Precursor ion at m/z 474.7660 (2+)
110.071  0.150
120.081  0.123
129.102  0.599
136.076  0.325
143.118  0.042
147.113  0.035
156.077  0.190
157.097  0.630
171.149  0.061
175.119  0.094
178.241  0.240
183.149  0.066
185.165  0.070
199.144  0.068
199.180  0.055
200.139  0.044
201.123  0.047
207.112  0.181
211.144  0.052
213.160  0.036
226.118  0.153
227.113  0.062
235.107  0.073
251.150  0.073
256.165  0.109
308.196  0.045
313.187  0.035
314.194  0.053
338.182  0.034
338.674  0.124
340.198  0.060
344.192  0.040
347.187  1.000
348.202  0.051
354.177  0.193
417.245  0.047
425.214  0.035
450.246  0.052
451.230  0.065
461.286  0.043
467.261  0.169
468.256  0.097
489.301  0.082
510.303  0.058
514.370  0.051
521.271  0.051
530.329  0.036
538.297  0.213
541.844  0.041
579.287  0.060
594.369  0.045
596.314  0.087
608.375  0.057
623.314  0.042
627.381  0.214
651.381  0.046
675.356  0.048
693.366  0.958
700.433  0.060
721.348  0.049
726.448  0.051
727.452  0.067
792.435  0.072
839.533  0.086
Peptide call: (+43.01)-LVPQQLAH, fairly confident
PTMs: carbamylation on the N-terminus; Chemical formula: C42H69N13O12; Calculated monoisotopic mass: 947.5189 Da; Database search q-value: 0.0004; Protein's organism: Homo sapiens; Order not fixed by the main ion series: none
Peaks accounted for: 156.08 = y1, 227.11 = y2, 340.20 = y3, 468.26 = y4, 596.31 = y5, 693.37 = y6, 347.19 = y6 2+, 792.44 = y7, 157.10 = b1, 256.17 = b2, 450.25 = y4-H2O, 451.23 = y4-NH3, 226.12 = y4-NH3 2+, 579.29 = y5-NH3, 338.67 = y6-NH3 2+, 129.10 = a1, 313.19 = internal-QLA, 354.18 = internal-PQQ, 467.26 = internal-PQQL, 538.30 = internal-PQQLA, 110.07 = imm H

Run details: Origin (species): Homo sapiens. The sample was digested using trypsin. Instrument: Orbitrap Fusion Lumos (fragmentation by HCD).